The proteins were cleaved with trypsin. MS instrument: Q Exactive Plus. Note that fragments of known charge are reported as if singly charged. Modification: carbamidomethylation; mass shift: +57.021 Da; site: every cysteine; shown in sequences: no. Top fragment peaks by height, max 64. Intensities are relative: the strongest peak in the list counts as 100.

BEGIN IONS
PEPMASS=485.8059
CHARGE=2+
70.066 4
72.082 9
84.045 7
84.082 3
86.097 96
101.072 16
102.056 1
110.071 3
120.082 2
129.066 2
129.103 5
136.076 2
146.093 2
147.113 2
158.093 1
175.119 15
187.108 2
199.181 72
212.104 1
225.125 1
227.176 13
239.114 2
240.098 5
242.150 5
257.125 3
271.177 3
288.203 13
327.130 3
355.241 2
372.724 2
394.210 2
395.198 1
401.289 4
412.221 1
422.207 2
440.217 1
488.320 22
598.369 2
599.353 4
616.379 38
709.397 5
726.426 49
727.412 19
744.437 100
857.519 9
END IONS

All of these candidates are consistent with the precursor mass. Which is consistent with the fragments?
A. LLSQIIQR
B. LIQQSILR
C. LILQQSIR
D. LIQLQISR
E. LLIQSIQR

B, peptide LIQQSILR.

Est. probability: 99%
What each peak is:
744.437  y6
86.097  immonium L/I
199.181  a2
726.426  y6-H2O
616.379  y5
488.320  y4
727.412  y6-NH3
101.072  immonium Q
175.119  y1
288.203  y2
227.176  b2
857.519  y7
84.045  immonium Q-NH3
242.150  int(IQ)
401.289  y3
599.353  y5-NH3
257.125  int(QQ)
271.177  y2-NH3
598.369  y5-H2O
372.724  y6 2+
158.093  y1-NH3